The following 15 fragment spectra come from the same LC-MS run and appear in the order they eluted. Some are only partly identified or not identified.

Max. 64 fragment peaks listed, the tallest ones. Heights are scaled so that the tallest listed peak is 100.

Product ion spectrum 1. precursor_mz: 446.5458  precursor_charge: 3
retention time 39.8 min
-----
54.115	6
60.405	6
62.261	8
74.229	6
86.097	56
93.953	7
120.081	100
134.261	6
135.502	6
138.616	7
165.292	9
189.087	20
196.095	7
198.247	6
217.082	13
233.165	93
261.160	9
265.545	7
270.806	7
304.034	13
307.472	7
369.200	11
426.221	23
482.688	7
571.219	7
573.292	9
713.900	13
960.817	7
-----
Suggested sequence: FIDTSSNFGHGR [probable, 90%]
Precursor neutral mass: 1336.616 Da
Annotated peaks: 86.097: imm(L/I); 120.081: imm(F); 189.087: internal TS; 217.082: internal DT; 233.165: a2; 261.160: b2; 369.200: y3; 426.221: y4; 573.292: y5

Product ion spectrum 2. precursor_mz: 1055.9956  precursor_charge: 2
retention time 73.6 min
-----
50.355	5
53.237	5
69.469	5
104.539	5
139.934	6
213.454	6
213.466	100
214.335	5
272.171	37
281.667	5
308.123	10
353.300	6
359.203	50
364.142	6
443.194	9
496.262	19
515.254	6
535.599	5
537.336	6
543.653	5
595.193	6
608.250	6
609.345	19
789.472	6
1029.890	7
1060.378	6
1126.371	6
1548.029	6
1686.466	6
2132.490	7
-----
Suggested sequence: SYGYSNEIGPGVYDIHSPR [probable, 90%]
Precursor neutral mass: 2109.977 Da
Annotated peaks: 272.171: y2; 308.123: b3; 359.203: y3; 496.262: y4; 609.345: y5

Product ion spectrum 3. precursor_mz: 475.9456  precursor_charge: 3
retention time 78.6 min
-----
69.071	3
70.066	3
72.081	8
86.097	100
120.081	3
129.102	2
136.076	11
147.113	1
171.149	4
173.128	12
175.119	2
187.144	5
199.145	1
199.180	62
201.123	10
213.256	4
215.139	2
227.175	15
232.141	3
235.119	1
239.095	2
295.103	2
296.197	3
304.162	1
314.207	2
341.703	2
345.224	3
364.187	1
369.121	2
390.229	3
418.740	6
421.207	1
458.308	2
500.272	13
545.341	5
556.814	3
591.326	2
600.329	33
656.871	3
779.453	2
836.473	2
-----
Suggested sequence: IISLYGPHSIIGR [secure, 99%]
Precursor neutral mass: 1424.815 Da
Annotated peaks: 70.066: imm(P); 86.097: imm(L/I); 136.076: imm(Y); 173.128: internal IS-CO; 175.119: y1; 199.180: a2; 201.123: internal IS; 227.175: b2; 232.141: y2; 235.119: internal PH; 296.197: b3-H2O; 314.207: b3; 341.703: y6++; 345.224: y3; 364.187: internal SLY; 390.229: y7++; 418.740: y8++; 421.207: internal SLYG; 458.308: y4; 500.272: y9++; 545.341: y5; 556.814: y10++; 591.326: y11-H2O++; 600.329: y11++; 656.871: y12++; 779.453: y7; 836.473: y8

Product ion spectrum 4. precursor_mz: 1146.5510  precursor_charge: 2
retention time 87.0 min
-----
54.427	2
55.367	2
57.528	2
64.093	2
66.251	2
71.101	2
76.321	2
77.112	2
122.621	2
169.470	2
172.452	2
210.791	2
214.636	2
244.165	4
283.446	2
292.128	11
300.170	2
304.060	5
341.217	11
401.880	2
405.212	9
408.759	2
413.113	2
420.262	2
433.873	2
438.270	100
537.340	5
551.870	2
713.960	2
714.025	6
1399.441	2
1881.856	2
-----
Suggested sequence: YQLWENGQSGESNYVVPPPK [probable, 90%]
Precursor neutral mass: 2291.087 Da
Annotated peaks: 244.165: y2; 292.128: b2; 300.170: internal LW; 341.217: y3; 405.212: b3; 420.262: y4-H2O; 438.270: y4; 537.340: y5

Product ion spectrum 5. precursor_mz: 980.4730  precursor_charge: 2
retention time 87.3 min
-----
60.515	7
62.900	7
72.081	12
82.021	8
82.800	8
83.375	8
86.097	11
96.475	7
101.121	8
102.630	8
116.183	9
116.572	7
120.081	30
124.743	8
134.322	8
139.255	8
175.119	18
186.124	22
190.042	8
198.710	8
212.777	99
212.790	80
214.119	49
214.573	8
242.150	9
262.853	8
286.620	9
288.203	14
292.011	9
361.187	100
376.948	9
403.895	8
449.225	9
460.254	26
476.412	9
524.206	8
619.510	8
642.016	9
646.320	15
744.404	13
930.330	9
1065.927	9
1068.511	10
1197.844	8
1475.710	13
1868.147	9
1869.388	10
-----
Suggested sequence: NVFVGNLDPETNEQDLR [probable, 90%]
Precursor neutral mass: 1958.931 Da
Annotated peaks: 72.081: imm(V); 86.097: imm(L/I); 120.081: imm(F); 175.119: y1; 186.124: a2; 214.119: b2; 288.203: y2; 361.187: b3; 460.254: b4; 744.404: b7

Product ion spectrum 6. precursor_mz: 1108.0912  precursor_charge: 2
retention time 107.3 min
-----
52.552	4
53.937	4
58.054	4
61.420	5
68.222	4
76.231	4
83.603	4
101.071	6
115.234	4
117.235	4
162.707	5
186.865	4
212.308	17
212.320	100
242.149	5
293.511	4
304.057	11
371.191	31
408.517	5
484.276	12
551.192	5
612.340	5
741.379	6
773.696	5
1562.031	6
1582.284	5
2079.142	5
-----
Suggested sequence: IEQIQEVPLVLSSSVESTEK [uncertain, 60%]; something unlisted [uncertain, 40%]
Precursor neutral mass: 2214.168 Da
Annotated peaks: 101.071: imm(Q); 371.191: b3; 484.276: b4; 612.340: b5; 741.379: b6

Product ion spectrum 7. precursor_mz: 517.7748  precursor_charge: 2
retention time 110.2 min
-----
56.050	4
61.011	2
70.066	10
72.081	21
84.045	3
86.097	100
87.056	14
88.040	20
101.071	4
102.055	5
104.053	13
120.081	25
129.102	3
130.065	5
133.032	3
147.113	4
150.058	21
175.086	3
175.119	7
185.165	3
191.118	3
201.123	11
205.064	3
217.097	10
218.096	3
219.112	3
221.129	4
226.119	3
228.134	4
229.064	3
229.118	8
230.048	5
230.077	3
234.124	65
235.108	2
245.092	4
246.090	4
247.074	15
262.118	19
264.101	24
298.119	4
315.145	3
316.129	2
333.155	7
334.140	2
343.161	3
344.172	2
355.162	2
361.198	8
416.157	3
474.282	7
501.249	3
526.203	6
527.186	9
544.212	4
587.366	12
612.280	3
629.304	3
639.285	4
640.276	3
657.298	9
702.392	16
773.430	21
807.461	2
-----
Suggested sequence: NFADLLWR [secure, 99%]
Precursor neutral mass: 1033.535 Da
Annotated peaks: 86.097: imm(L/I); 87.056: a1; 88.040: imm(D); 120.081: imm(F); 175.119: y1; 191.118: internal FA-CO; 201.123: internal DL-CO; 219.112: internal FA; 229.118: internal DL; 234.124: a2; 245.092: b2-NH3; 262.118: b2; 315.145: b3-H2O; 316.129: b3-NH3; 333.155: b3; 334.140: internal FAD; 344.172: y2-NH3; 361.198: y2; 474.282: y3; 587.366: y4; 702.392: y5; 773.430: y6

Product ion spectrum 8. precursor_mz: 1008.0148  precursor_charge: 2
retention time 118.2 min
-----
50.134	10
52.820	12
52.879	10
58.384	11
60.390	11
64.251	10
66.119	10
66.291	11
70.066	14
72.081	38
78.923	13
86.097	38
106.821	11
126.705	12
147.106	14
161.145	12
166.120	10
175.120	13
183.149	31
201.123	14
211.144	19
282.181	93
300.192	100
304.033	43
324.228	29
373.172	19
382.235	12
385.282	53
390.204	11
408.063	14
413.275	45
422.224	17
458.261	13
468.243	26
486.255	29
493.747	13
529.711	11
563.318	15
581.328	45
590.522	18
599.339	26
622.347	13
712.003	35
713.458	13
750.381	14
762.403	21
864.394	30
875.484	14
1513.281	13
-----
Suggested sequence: TSSPILYILYPESETSSK [probable, 90%]
Precursor neutral mass: 2014.015 Da
Annotated peaks: 70.066: imm(P); 86.097: imm(L/I); 324.228: internal PIL; 373.172: b4; 422.224: y4; 458.261: a5; 468.243: b5-H2O; 486.255: b5; 581.328: b6-H2O; 599.339: b6; 713.458: internal PILYIL; 762.403: b7; 864.394: y8; 875.484: b8

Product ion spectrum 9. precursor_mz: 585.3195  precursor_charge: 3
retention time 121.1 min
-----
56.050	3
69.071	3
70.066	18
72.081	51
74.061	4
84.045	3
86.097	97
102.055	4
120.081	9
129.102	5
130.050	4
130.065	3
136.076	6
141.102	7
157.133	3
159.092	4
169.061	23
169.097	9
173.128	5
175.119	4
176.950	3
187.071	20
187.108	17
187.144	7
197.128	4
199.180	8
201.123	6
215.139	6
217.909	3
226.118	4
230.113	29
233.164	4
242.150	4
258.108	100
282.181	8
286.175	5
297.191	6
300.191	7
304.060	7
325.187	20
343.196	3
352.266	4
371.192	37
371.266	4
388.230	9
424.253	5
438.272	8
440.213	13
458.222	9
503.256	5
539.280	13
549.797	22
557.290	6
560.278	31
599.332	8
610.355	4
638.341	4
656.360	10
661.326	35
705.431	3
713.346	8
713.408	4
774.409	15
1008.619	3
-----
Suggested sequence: [Acetyl]-SGALSVVPAGVITGDNVR [secure, 99%]
Precursor neutral mass: 1752.937 Da
Annotated peaks: 70.066: imm(P); 72.081: imm(V); 74.061: imm(T); 86.097: imm(L/I); 102.055: a1; 130.050: b1; 141.102: internal PA-CO; 169.061: b2-H2O; 169.097: internal PA; 173.128: internal LS-CO; 175.119: y1; 187.071: b2; 187.108: internal SV; 187.144: internal IT-CO; 197.128: internal VP; 201.123: internal LS; 215.139: internal IT; 226.118: internal PAG; 230.113: a3; 242.150: internal GAL; 258.108: b3; 282.181: internal LSV-H2O; 286.175: internal SVV; 300.191: internal LSV; 325.187: internal VPAG; 343.196: a4; 371.192: b4; 388.230: y3; 438.272: internal PAGVI; 440.213: b5-H2O; 458.222: b5; 503.256: y4; 539.280: b6-H2O; 549.797: y11++; 557.290: b6; 560.278: y5; 599.332: y12++; 656.360: b7; 661.326: y6; 774.409: y7

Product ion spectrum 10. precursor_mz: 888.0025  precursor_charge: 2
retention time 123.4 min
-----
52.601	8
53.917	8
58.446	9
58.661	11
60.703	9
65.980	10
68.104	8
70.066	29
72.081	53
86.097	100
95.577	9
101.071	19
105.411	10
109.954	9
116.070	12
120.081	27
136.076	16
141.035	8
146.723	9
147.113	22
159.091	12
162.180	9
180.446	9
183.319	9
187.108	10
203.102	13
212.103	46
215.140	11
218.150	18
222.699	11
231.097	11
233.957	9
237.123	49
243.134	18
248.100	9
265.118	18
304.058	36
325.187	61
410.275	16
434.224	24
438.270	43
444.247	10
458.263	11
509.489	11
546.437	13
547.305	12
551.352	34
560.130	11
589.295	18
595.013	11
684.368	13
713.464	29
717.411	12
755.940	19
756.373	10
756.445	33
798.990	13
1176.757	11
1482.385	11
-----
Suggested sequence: TYPNLLIGSVGIITDAK [probable, 90%]
Precursor neutral mass: 1773.990 Da
Annotated peaks: 70.066: imm(P); 72.081: imm(V); 86.097: imm(L/I); 136.076: imm(Y); 147.113: y1; 218.150: y2; 237.123: a2; 265.118: b2; 325.187: internal PNL; 434.224: y4; 438.270: internal PNLL; 547.305: y5; 551.352: internal PNLLI; 589.295: b5; 684.368: b6-H2O; 717.411: y7; 755.940: y15++; 756.445: y15++ 13C

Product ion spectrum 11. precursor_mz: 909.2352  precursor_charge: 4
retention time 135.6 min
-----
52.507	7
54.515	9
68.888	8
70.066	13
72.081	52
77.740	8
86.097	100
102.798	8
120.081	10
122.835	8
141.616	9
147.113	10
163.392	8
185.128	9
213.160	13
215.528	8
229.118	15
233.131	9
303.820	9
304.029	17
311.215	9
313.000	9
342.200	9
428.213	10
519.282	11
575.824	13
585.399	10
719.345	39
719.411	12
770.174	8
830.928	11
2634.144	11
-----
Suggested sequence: LAENPNVSVLLVEAGVNNPSEITDITTPAKAMGLR [uncertain, 60%]; something unlisted [uncertain, 40%]
Precursor neutral mass: 3632.912 Da
Annotated peaks: 70.066: imm(P); 72.081: imm(V); 86.097: imm(L/I); 185.128: b2; 342.200: internal LVE; 428.213: b4

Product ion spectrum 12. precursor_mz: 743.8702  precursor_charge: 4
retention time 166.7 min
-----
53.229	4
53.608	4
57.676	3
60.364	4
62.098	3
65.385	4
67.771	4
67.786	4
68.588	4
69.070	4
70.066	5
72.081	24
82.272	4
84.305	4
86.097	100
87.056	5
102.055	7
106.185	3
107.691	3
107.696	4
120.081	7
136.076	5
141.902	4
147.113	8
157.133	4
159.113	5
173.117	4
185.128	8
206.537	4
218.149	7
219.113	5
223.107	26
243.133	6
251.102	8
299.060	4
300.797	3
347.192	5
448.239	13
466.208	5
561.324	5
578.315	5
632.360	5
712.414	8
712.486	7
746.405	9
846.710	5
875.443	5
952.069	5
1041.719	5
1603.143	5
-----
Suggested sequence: SYGWNVLHIEKGDDDLAAIENAITEAK [probable, 90%]
Precursor neutral mass: 2971.452 Da
Annotated peaks: 72.081: imm(V); 86.097: imm(L/I); 87.056: imm(N); 102.055: imm(E); 136.076: imm(Y); 147.113: y1; 157.133: internal LA-CO; 185.128: internal LA; 218.149: y2; 223.107: a2; 243.133: internal IE; 251.102: b2; 347.192: y3; 448.239: y4; 561.324: y5; 632.360: y6; 746.405: y7; 875.443: y8

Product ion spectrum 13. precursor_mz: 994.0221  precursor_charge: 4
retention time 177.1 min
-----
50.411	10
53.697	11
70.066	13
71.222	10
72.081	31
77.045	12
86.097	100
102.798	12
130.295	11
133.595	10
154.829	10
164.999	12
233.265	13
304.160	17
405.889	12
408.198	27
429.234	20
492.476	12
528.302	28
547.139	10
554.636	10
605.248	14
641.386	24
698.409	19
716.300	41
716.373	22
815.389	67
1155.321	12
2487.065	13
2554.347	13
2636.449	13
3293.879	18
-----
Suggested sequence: SLVEVLGMLPLGGTDTPTSNSVHTLNLAGLAVPIADDER [uncertain, 60%]; something unlisted [uncertain, 40%]
Precursor neutral mass: 3972.059 Da
Annotated peaks: 70.066: imm(P); 72.081: imm(V); 86.097: imm(L/I); 304.160: y2; 408.198: y7++; 429.234: b4; 528.302: b5; 605.248: y5; 641.386: b6; 698.409: b7; 815.389: y7

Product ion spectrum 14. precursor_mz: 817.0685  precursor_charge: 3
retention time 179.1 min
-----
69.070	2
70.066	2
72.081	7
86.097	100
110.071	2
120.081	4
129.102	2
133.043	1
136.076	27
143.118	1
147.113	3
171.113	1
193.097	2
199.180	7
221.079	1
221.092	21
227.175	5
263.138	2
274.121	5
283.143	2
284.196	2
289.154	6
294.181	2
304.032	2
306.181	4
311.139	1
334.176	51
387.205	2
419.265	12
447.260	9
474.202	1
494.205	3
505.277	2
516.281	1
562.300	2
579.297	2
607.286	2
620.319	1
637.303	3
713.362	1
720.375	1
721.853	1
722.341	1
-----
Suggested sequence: YGIIC[Carbamidomethyl]LEDLVHEIATC[Carbamidomethyl]GPNFK [secure, 99%]
Precursor neutral mass: 2448.184 Da
Annotated peaks: 70.066: imm(P); 72.081: imm(V); 86.097: imm(L/I); 110.071: imm(H); 120.081: imm(F); 129.102: y1-H2O; 133.043: imm(C(cam)); 136.076: imm(Y); 143.118: internal GI-CO; 147.113: y1; 171.113: internal GI; 193.097: a2; 199.180: internal II-CO; 221.092: b2; 227.175: internal II; 274.121: internal IC[Carbamidomethyl]; 284.196: internal GII; 294.181: y2; 306.181: a3; 334.176: b3; 387.205: internal IIC[Carbamidomethyl]; 419.265: a4; 447.260: b4; 505.277: y4; 562.300: y5; 579.297: a5; 607.286: b5; 637.303: y11++; 720.375: b6; 721.853: b12++

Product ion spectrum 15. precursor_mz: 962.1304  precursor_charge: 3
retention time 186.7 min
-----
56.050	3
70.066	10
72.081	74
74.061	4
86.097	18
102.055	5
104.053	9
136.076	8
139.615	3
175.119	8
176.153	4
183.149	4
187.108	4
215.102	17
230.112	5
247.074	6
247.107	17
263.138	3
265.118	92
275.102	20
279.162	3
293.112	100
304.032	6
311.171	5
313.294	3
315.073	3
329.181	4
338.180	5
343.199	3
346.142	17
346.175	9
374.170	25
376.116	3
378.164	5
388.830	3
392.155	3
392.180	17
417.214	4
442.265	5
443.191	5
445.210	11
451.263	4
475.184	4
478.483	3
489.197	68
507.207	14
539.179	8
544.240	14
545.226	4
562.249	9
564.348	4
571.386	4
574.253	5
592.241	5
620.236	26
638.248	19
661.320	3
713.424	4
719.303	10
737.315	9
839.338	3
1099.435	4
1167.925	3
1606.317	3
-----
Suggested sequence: EYVDMVVTQLFYTANMYHDLLYR [probable, 90%]
Precursor neutral mass: 2883.369 Da
Annotated peaks: 72.081: imm(V); 74.061: imm(T); 86.097: imm(L/I); 102.055: a1; 104.053: imm(M); 136.076: imm(Y); 175.119: y1; 187.108: internal VD-CO; 215.102: internal VD; 230.112: internal TQ; 247.074: internal DM; 263.138: internal YV; 265.118: a2; 275.102: b2-H2O; 293.112: b2; 311.171: internal VTQ-H2O; 329.181: internal VTQ; 338.180: y2; 343.199: internal TQL; 346.142: internal VDM; 374.170: b3-H2O; 378.164: internal YVD; 392.180: b3; 442.265: internal VTQL; 445.210: internal VDMV; 451.263: y3; 489.197: b4-H2O; 507.207: b4; 564.348: y4; 620.236: b5-H2O; 638.248: b5; 719.303: b6-H2O; 737.315: b6

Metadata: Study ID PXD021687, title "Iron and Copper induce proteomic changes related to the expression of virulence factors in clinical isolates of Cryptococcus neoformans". Biological source: Cryptococcus neoformans VNI. The sample: strain: clinical isolate 2807 (VNI); material: cytoplasmic protein extract of yeast cells; medium: minimal medium. Enzyme: trypsin. Acquired on Q Exactive HF.